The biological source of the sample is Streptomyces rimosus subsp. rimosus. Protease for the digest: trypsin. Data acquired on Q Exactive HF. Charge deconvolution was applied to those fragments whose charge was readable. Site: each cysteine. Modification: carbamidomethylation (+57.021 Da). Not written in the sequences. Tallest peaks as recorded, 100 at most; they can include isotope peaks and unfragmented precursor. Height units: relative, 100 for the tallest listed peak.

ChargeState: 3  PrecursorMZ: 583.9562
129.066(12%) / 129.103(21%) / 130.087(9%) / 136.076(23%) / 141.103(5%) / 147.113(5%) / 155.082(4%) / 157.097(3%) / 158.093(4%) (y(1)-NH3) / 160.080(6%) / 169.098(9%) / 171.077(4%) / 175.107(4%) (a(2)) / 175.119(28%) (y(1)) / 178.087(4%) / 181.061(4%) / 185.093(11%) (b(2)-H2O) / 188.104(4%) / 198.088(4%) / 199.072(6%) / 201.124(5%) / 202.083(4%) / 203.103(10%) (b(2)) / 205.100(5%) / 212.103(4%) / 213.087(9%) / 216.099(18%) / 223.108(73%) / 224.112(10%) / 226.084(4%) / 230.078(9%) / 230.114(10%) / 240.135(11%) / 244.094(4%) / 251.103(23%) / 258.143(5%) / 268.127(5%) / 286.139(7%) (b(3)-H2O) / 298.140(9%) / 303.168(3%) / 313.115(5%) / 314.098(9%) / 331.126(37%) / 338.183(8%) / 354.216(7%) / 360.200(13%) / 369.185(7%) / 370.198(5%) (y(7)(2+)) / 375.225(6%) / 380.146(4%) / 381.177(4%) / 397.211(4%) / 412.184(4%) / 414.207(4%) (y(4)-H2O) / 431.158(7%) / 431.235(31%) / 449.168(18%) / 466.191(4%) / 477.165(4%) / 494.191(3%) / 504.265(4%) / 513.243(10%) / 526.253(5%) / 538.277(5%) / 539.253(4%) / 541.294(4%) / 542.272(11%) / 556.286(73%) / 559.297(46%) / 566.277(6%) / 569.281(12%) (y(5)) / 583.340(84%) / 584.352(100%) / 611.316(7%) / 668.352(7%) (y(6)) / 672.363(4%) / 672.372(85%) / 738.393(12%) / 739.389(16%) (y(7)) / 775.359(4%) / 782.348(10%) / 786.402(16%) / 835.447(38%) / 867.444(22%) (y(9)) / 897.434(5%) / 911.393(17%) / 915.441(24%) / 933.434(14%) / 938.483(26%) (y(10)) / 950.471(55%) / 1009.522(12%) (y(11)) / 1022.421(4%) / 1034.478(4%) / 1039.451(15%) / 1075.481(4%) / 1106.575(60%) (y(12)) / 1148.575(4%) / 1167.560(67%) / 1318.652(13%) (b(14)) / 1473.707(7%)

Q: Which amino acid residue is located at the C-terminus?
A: Residue: arginine (R).

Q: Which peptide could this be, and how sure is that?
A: TTTQPDPAAGAAVHAADR
Estimated probability: 99%

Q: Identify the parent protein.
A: 5-aminovalerate aminotransferase DavT (davT2, A0ABY3Z3T2), residues 2 to 19.